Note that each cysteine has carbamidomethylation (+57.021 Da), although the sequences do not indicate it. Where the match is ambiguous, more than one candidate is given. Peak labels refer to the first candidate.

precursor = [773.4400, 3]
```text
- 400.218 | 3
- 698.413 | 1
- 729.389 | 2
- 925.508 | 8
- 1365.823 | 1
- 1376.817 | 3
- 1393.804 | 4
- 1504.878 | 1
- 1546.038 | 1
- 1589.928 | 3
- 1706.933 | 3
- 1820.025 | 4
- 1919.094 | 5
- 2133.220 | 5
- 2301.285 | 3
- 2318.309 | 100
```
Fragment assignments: 729.39 [y7], 925.51 [y9], 1376.82 [y13], 1504.88 [y15], 1706.93 [y17], 1820.03 [y18], 1919.09 [y19], 2133.22 [y20], 400.22 [b3], 1393.80 [b13], 1589.93 [b15], 2318.31 [prec]
Putative peptide: GQK[hydroxyisobutyryl]VLDSGAPIKIPVGPETLGR, weak, 40%
Neutral mass: 2317.298 Da

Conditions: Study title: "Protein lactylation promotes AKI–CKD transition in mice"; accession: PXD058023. The analysed material came from Mus musculus. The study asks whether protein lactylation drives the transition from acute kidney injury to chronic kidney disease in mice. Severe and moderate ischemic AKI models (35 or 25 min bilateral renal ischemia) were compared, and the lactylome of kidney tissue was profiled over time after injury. Experimental condition: material: kidney. The protease here was trypsin. Recorded on timsTOF Pro. Fragment m/z values are singly charged equivalents where a charge could be assigned, and as recorded otherwise.